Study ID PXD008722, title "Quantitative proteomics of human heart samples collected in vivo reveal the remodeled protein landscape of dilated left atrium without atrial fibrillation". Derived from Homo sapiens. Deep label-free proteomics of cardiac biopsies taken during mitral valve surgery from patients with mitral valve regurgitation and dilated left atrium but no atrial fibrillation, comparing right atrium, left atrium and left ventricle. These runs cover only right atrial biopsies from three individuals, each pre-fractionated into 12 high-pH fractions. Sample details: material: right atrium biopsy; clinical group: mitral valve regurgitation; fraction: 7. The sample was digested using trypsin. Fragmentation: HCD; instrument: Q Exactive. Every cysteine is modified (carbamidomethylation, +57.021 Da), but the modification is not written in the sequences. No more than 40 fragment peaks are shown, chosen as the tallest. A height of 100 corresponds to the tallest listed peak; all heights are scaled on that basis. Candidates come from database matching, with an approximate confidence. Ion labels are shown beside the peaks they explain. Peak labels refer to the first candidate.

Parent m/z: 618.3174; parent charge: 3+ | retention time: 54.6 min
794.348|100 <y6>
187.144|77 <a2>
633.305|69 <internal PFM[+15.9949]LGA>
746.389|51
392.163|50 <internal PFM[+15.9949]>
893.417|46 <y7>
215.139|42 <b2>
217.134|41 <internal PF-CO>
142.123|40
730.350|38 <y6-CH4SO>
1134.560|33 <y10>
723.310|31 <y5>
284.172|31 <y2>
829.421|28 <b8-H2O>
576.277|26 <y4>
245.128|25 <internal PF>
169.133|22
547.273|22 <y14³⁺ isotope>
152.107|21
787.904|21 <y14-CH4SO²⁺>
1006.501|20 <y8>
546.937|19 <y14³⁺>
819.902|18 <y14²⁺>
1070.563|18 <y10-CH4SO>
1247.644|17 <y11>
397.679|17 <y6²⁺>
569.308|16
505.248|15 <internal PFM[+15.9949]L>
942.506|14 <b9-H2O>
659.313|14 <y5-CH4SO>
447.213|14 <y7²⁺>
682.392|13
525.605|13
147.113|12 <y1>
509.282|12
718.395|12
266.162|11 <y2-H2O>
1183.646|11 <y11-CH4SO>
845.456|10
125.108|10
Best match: LTPFM[+15.9949]LGALVAM[+15.9949]YEHK
How sure: very strong, 99%
Calculated monoisotopic mass: 1851.9263 Da; Precursor mass error: +2.2 ppm; Share of listed intensity explained: 80%; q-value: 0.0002; Organism: Homo sapiens; Residues the ladder does not order: L1-T2, P3-M5, G7-A8, Y13-E14